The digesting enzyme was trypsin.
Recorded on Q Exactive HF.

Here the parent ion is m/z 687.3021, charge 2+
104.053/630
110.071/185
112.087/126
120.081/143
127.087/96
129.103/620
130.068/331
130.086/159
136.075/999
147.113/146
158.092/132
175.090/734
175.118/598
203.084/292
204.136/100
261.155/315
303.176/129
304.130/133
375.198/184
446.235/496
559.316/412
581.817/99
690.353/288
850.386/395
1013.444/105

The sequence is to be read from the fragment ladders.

The 2+ precursor ion, m/z 687.3021, has neutral mass 1372.590 Da.

In the y series, reading runs from the C-terminus and begins at water plus a proton (19.018):
y1 147.113: +128.095 = K
y2 204.136: +57.023 = G
y3 261.155: +57.019 = G
y4 375.198: +114.043 = N
y5 446.235: +71.037 = A
y6 559.316: +113.081 = L/I
y7 690.353: +131.037 = M
y8 850.386: +160.033 = C(+57.02)
y9 1013.444: +163.058 = Y
How far from the last y ion to MH+? 360.15 = an unassigned stretch

b series (read from the N-terminus; start 1.007, a proton):
b2 203.084: +202.077 = maybe A + M, or D + S, or T + T; order not shown
b3 304.130: +101.046 = T

Joining the ladders at b 304.130 and y 1013.444: 57.03 = G

From these steps alone: <gap 202.077>TGYC[Carbamidomethyl]MLANGGK. Read L as L or I.

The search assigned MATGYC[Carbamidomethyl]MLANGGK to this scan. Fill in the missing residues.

MA weighs 202.078, for the gap of 202.077.
Calculated mass 1372.594 Da; observed 1372.590 Da.

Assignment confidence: very high, 99%
Fragment assignments:
- 147.113: y1+
- 204.136: y2+
- 261.155: y3+
- 375.198: y4+
- 446.235: y5+
- 559.316: y6+
- 690.353: y7+
- 850.386: y8+
- 1013.444: y9+
- 203.084: b2+
- 304.130: b3+
- 129.103: y1-H2O+
- 130.086: y1-NH3+
- 175.090: a2+
- 104.053: Imm-M
- 136.075: Imm-Y